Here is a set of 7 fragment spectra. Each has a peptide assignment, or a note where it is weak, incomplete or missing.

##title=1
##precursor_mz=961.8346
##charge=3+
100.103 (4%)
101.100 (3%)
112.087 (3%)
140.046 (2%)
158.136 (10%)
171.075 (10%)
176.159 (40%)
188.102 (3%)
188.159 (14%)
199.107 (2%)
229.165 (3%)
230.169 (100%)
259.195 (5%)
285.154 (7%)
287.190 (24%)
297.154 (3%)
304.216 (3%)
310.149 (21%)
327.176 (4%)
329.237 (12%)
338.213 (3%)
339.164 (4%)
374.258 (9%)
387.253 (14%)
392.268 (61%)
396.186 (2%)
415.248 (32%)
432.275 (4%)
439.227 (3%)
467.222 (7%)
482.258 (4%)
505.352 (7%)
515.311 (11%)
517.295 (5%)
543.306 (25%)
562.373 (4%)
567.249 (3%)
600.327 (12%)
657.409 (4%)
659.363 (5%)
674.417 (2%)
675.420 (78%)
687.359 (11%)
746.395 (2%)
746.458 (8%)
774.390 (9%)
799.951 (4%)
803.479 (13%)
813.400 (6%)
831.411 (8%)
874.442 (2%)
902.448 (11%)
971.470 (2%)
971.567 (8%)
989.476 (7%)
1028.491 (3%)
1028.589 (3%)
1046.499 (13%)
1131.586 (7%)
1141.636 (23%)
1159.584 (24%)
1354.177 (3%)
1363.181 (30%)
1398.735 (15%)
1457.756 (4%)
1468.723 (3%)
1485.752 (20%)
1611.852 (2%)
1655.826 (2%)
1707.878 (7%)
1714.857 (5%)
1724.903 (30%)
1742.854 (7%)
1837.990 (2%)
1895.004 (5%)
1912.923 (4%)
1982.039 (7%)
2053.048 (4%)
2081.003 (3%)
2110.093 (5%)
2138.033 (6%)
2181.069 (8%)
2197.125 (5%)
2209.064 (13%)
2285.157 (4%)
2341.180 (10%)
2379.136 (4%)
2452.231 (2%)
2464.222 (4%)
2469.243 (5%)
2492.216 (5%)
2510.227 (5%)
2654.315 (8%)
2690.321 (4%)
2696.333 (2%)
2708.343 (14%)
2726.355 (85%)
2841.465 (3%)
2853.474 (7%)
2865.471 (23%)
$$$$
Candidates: not identified

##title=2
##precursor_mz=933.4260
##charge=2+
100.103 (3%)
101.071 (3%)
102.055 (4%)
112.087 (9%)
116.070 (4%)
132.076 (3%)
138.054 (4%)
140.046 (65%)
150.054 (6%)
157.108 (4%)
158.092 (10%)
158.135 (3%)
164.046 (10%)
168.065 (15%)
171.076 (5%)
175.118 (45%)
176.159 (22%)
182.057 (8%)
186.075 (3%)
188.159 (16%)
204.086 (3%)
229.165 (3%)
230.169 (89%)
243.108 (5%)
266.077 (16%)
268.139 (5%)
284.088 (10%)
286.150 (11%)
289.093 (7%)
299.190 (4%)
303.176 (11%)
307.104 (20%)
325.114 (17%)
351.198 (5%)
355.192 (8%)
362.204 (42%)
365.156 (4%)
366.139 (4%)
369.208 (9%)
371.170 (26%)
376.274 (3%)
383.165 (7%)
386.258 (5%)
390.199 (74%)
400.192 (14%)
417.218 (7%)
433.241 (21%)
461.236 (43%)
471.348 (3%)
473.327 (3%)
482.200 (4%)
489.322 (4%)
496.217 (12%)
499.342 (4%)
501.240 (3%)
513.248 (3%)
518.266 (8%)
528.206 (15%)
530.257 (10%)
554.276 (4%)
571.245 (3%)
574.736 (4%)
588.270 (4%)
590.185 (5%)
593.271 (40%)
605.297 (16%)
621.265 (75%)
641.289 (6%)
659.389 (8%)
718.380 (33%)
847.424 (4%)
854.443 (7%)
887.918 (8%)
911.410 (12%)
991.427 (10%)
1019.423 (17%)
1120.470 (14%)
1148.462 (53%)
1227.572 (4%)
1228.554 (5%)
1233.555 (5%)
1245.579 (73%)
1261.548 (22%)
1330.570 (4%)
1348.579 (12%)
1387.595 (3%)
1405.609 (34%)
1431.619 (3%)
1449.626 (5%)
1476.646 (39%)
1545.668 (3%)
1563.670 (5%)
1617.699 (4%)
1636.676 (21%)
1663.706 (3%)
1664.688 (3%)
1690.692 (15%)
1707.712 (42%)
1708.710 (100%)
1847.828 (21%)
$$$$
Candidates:
1. (tmt)-C(cam)AC(cam)PN(-nh3)GFELSTNQR - moderate
Peak assignments:
Q immonium	101.071
E immonium	102.055
R-NH3 immonium	112.087
y1-H2O	157.108
y1-NH3	158.092
y1	175.118
tag ion	230.169
int NQ	243.108
y2-NH3	286.150
y2	303.176
a1	362.204
b1	390.199
y3-NH3	400.192
y3	417.218
a2	433.241
b2	461.236
y4-NH3	501.240
y4	518.266
int PN(-nh3)GFE	528.206
y5-NH3	588.270
a3	593.271
y5	605.297
b3	621.265
int PN(-nh3)GFEL	641.289
y6	718.380
y7	847.424
a7	991.427
b7	1019.423
a8	1120.470
b8	1148.462
y11-H2O	1227.572
y11-NH3	1228.554
a9	1233.555
y11	1245.579
b9	1261.548
b10-H2O	1330.570
b10	1348.579
y12-H2O	1387.595
y12	1405.609
b11-H2O	1431.619
b11	1449.626
y13	1476.646
b12-H2O	1545.668
b12	1563.670

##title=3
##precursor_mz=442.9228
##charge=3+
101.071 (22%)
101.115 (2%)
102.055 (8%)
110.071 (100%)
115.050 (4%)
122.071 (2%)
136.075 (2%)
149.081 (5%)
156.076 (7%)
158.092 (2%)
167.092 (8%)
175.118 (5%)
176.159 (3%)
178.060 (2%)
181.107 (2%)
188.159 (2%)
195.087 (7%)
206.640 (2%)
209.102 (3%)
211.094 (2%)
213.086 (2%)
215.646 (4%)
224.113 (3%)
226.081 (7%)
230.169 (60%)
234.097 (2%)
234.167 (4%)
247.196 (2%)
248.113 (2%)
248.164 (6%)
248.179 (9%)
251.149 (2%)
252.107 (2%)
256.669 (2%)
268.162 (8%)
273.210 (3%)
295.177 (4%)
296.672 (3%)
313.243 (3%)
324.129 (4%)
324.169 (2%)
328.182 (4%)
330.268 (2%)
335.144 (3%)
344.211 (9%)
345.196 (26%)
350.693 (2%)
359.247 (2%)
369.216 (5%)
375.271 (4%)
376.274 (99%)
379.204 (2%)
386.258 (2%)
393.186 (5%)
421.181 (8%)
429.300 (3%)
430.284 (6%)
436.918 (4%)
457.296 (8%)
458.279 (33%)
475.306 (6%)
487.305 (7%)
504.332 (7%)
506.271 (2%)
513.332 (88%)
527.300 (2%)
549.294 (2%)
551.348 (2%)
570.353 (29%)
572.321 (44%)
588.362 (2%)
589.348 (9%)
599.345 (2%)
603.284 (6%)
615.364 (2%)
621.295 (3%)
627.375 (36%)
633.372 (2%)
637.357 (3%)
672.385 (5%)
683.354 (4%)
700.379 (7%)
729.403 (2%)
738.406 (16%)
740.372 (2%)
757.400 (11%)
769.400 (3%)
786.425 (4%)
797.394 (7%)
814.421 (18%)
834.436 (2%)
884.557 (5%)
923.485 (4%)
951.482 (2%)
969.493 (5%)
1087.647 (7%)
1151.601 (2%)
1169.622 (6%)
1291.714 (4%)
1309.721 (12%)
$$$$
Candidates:
1. (tmt)-N(deam)LNQGGHK(tmt) - moderate
2. (tmt)-NLN(deam)QGGHK(tmt) - very low
Localization is not certain.
Peak assignments for the leading candidate:
Q immonium	101.071
H immonium	110.071
int GG	115.050
int GH-CO	167.092
int GH	195.087
tag ion	230.169
int GGH	252.107
b1	345.196
y1-NH3	359.247
y1	376.274
a2	430.284
precursor-H2O+++	436.918
b2	458.279
y2	513.332
y3	570.353
b3	572.321
y4	627.375
a4	672.385
b4-NH3	683.354
b4	700.379
a5	729.403
y5-NH3	738.406
b5-NH3	740.372
b5	757.400
a6	786.425
b6-NH3	797.394
b6	814.421
a7	923.485
b7	951.482

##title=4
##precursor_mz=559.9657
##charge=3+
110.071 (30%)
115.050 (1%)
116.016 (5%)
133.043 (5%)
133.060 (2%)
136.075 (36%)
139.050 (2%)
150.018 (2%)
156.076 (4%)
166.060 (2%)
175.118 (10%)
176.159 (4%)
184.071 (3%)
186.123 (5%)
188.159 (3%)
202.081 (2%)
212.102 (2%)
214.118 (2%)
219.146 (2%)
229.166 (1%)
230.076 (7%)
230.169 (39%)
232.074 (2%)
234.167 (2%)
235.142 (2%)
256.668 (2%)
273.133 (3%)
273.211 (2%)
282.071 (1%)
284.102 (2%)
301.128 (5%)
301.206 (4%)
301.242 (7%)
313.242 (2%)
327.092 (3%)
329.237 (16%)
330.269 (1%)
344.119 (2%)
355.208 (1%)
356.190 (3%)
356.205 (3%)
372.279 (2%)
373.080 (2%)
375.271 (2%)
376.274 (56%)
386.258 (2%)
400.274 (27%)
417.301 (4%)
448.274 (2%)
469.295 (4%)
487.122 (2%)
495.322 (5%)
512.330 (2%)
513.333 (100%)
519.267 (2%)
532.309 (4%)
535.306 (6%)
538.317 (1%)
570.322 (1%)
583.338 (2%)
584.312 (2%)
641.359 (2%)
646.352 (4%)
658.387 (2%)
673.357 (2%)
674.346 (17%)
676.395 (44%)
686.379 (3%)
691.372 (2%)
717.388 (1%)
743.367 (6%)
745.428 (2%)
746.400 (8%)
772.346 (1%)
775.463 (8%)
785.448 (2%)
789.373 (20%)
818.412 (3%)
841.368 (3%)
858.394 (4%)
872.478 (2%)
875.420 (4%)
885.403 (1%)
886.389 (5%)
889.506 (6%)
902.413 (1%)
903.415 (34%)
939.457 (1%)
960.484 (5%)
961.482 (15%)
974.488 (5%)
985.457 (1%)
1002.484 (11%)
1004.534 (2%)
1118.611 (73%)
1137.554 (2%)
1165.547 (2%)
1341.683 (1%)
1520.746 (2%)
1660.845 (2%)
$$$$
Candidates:
1. (tmt)-VAC(cam)NN(deam)NVYHK(tmt) - very high
Peak assignments:
H immonium	110.071
C(cam) immonium	133.043
Y immonium	136.075
int NV-CO	186.123
int NN(deam)-CO	202.081
int NV	214.118
int NN(deam)	230.076
tag ion	230.169
int AC(cam)	232.074
int YH-CO	273.133
int YH	301.128
a1	301.242
b1	329.237
int NN(deam)N	344.119
a2	372.279
y1	376.274
b2	400.274
y2-H2O	495.322
y2	513.333
a3	532.309
a4	646.352
y3-H2O	658.387
b4	674.346
y3	676.395
b5-NH3	772.346
y4	775.463
b5	789.373
y5-NH3	872.478
a6	875.420
b6-H2O	885.403
b6-NH3	886.389
y5	889.506
b6	903.415
a7	974.488
b7-NH3	985.457
b7	1002.484
y6	1004.534
a8	1137.554
b8	1165.547

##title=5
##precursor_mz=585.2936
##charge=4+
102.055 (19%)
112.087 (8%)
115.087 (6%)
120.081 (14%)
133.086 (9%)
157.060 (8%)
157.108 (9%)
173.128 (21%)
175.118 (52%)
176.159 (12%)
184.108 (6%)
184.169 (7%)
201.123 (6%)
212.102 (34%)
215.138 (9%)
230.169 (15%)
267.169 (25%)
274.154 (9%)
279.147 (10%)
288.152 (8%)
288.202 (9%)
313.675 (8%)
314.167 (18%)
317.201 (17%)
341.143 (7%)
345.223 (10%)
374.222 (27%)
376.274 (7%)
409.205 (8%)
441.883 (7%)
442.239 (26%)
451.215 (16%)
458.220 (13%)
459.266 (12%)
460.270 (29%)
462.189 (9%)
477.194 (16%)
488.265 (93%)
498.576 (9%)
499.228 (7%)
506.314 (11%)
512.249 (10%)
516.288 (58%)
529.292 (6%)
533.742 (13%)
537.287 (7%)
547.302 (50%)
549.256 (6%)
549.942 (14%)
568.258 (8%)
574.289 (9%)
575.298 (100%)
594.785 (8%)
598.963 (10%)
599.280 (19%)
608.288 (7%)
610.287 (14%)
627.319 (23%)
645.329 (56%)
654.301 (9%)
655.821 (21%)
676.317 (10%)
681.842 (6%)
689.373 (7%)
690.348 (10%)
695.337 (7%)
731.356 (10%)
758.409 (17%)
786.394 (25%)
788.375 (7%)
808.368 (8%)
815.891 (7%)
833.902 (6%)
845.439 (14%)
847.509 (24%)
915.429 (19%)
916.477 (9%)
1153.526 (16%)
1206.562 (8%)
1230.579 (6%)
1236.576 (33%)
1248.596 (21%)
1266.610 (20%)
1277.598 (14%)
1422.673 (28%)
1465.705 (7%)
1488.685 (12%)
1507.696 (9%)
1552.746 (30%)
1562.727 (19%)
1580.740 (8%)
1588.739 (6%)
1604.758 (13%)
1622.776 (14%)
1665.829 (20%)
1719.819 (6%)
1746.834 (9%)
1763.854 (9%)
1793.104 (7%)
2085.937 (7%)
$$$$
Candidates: not identified

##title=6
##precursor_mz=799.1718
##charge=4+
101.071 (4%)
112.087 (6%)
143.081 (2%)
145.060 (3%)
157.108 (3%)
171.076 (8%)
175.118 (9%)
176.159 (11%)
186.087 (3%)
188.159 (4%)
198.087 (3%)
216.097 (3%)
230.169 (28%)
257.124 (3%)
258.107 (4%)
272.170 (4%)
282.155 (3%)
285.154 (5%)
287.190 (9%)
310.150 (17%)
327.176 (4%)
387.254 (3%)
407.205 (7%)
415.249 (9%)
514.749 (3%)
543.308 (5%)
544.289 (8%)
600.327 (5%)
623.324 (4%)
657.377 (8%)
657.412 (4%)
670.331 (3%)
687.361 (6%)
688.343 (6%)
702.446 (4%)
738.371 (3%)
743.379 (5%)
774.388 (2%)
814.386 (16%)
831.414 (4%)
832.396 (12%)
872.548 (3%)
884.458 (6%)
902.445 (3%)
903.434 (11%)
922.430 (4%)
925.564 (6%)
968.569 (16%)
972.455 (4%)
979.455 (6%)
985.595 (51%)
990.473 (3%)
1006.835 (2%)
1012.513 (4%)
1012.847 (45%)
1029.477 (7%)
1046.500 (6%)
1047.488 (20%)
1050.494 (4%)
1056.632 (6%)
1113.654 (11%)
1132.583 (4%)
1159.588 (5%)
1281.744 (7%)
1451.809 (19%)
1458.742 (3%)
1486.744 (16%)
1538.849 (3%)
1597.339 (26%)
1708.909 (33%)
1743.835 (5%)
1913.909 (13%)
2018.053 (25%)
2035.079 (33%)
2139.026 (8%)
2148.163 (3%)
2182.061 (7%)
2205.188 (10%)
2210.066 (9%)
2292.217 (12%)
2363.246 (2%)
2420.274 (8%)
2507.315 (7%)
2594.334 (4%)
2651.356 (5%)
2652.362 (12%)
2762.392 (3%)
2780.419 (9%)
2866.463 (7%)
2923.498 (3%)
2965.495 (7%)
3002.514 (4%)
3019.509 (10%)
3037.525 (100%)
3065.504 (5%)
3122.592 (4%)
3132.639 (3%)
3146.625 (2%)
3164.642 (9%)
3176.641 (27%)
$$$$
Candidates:
1. (tmt)-GQQGSSGASGLP(ox)GRP(ox)GSP(ox)GPAGAP(ox)GLK(tmt)GP(ox)R - moderate
Peak assignments:
Q immonium	101.071
R-NH3 immonium	112.087
int P(ox)G-CO	143.081
int GS	145.060
y1-H2O	157.108
int P(ox)G	171.076
y1	175.118
int QG	186.087
int SGA-H2O	198.087
int SGA	216.097
tag ion	230.169
int QQ	257.124
int P(ox)GS	258.107
b1	287.190
y3-H2O	327.176
a2	387.254
b2	415.249
b3	543.308
b4	600.327
b5-NH3	670.331
b5	687.361
y4	702.446
b14++	743.379
b6	774.388
b7-NH3	814.386
b7	831.414
y6	872.548
y27+++	884.458
b8	902.445
y7-NH3	968.569
b9-NH3	972.455
y7	985.595
b10-NH3	1029.477
b10	1046.500
y8	1056.632
y9	1113.654
b11	1159.588
y11	1281.744
y13	1451.809
y14	1538.849
precursor++	1597.339
y16	1708.909
y19-NH3	2018.053
y19	2035.079
y20	2148.163
y21	2205.188
y22	2292.217
y23	2363.246
y24	2420.274
y25	2507.315
y26	2594.334
y27	2651.356
y27 isotope	2652.362
y28-NH3	2762.392
b29-NH3	3002.514

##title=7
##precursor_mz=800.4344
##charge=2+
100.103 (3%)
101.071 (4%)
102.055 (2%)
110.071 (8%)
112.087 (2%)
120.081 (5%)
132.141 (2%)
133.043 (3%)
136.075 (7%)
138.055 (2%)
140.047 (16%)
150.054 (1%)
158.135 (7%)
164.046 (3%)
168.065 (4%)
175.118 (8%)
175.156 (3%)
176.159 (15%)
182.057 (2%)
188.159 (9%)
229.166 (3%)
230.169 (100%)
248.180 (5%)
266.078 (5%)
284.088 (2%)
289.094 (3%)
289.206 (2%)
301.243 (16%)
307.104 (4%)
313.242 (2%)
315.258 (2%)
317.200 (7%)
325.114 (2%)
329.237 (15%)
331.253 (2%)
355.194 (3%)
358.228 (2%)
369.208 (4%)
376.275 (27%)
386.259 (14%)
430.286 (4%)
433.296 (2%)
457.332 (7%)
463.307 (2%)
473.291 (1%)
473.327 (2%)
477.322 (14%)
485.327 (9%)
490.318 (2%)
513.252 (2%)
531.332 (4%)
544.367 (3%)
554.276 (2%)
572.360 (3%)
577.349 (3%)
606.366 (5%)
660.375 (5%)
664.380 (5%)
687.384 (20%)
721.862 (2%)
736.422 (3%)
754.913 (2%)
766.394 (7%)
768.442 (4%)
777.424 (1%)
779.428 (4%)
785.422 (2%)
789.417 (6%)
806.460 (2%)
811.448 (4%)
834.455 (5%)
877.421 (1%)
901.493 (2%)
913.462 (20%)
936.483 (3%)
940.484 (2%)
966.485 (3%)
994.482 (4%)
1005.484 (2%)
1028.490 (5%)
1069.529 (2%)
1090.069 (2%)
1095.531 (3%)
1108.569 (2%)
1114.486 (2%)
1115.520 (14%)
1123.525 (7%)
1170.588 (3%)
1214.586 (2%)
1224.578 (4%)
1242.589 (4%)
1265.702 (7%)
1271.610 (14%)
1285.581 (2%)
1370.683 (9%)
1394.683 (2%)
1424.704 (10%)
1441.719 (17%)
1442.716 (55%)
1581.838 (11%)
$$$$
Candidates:
1. (tmt)-VGVSDFC(cam)ETK(tmt) - high
Peak assignments:
E immonium	102.055
F immonium	120.081
C(cam) immonium	133.043
tag ion	230.169
a1	301.243
b1	329.237
y1	376.275
b2	386.259
a3	457.332
y2	477.322
b3	485.327
a4	544.367
b4	572.360
y3	606.366
b5	687.384
y4	766.394
a6	806.460
b6	834.455
y5	913.462
a7	966.485
b7	994.482
y6	1028.490
a8	1095.531
y7	1115.520
b8	1123.525
y8	1214.586
b9	1224.578
y9	1271.610

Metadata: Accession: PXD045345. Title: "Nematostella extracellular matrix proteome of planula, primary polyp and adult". Sample origin: Nematostella vectensis. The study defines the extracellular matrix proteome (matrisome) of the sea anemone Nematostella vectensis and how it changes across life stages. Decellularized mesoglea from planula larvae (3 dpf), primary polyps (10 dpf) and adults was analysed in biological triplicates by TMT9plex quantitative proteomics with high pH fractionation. The peptides result from digestion with trypsin. The data come from Q Exactive.